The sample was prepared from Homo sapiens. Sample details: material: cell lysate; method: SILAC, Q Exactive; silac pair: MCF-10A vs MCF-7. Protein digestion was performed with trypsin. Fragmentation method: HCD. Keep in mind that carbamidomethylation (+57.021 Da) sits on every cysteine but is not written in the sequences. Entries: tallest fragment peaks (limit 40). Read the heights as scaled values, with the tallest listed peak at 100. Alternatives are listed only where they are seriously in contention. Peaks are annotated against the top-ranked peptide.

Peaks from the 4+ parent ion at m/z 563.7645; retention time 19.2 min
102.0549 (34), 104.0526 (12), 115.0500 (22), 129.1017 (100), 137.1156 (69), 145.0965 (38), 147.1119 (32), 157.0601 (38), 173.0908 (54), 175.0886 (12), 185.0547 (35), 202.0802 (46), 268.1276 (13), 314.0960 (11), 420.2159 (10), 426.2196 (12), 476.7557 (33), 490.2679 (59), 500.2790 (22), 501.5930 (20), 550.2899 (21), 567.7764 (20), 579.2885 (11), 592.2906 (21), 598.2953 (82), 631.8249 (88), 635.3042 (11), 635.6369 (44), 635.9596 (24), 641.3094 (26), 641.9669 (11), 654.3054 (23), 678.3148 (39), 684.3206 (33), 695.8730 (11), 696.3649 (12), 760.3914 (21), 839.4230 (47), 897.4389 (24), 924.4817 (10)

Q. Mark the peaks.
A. [(147.1119, "y1 +K"), (490.2679, "y7 2+"), (631.8249, "y10 2+ +GPE"), (695.8730, "y11 2+ +K"), (760.3914, "y12 2+ +E"), (579.2885, "y14 3+ +SE"), (598.2953, "y15 3+ +G"), (641.3094, "y16 3+ +E"), (684.3206, "y17 3+ +E"), (202.0802, "b2 +SN"), (129.1017, "y1-H2O"), (185.0547, "b2-NH3"), (314.0960, "b3-NH3"), (102.0549, "E immonium")]

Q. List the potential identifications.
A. SNEEGSEEKGPEVREYREK, probability 0.99

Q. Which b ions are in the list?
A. b2.

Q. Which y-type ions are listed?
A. y1, y7, y10, y11, y12, y14, y15, y16 and y17.

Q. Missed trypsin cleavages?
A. The count is 3, after K9, R14 and R17.

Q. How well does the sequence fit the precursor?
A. The computed m/z is 563.7661; the error is therefore -2.8 ppm.